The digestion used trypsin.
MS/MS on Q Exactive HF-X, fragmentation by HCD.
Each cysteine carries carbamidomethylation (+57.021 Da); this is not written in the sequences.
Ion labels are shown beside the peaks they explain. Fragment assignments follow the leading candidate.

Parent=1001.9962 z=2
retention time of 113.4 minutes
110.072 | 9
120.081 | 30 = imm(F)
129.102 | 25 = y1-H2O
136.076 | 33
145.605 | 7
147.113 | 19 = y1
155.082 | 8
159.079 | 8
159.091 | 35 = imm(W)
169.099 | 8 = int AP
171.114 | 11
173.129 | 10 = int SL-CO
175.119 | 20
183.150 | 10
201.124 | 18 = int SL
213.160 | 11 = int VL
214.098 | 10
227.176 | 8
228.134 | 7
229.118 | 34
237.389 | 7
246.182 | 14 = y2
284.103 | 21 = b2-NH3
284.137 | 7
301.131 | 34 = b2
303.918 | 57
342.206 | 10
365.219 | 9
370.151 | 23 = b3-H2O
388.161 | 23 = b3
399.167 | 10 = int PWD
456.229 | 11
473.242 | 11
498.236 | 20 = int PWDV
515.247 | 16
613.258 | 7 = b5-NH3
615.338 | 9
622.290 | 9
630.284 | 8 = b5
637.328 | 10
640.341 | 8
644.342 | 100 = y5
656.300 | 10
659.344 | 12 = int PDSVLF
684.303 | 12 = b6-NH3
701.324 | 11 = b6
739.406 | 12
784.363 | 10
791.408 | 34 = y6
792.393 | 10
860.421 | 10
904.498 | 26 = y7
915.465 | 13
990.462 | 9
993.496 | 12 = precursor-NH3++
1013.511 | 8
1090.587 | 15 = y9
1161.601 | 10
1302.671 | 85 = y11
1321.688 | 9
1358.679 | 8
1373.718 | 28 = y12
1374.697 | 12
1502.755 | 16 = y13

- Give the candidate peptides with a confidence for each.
  WNSLEAPDSVLFPWDVK
Est. probability: 99%

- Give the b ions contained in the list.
  b2, b3, b5 and b6.

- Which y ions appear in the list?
  y1, y2, y5, y6, y7, y9, y11, y12 and y13.